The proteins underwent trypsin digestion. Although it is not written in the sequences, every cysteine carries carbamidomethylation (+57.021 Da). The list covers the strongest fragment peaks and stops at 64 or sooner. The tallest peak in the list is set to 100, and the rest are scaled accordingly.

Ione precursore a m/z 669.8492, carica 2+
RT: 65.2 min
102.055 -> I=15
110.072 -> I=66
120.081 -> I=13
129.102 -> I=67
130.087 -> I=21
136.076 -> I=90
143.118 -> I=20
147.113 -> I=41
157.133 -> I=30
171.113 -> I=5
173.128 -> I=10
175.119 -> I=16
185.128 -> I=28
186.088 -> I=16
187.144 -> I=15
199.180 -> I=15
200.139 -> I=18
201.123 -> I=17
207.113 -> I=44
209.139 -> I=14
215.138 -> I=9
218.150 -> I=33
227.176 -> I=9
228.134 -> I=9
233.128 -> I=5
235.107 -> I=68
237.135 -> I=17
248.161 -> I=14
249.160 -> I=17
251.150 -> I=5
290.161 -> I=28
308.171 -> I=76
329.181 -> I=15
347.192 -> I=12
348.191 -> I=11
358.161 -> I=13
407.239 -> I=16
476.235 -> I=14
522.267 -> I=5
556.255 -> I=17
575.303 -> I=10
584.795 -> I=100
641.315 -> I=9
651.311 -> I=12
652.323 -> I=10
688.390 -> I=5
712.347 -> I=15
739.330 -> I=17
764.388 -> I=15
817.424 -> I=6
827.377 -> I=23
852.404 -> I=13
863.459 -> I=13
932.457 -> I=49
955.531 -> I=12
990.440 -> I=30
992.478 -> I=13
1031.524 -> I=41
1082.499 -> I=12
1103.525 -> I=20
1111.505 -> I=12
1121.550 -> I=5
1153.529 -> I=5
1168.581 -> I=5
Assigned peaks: [(147.11, "y_1"), (218.15, "y_2"), (347.19, "y_3"), (476.24, "y_4"), (575.30, "y_5"), (688.39, "y_6"), (817.42, "y_7"), (932.46, "y_8"), (1031.52, "y_9"), (1168.58, "y_10"), (584.80, "y_10++"), (171.11, "b_2"), (308.17, "b_3"), (407.24, "b_4"), (522.27, "b_5"), (651.31, "b_6"), (764.39, "b_7"), (863.46, "b_8"), (1121.55, "b_10"), (129.10, "y_1-H2O"), (130.09, "y_1-NH3"), (200.14, "y_2-H2O"), (201.12, "y_2-NH3"), (329.18, "y_3-H2O"), (290.16, "b_3-H2O"), (143.12, "a_2"), (209.14, "int. HV-CO"), (237.14, "int. HV"), (251.15, "int. IH"), (358.16, "int. DEL"), (102.06, "immonium E"), (110.07, "immonium H")]
Leading candidate: GIHVDELVEEAK (99%)
PTMs: none; Elemental formula: C58H95N15O21; Explained intensity: 55%; Backbone bonds with an ion: 10 of 11; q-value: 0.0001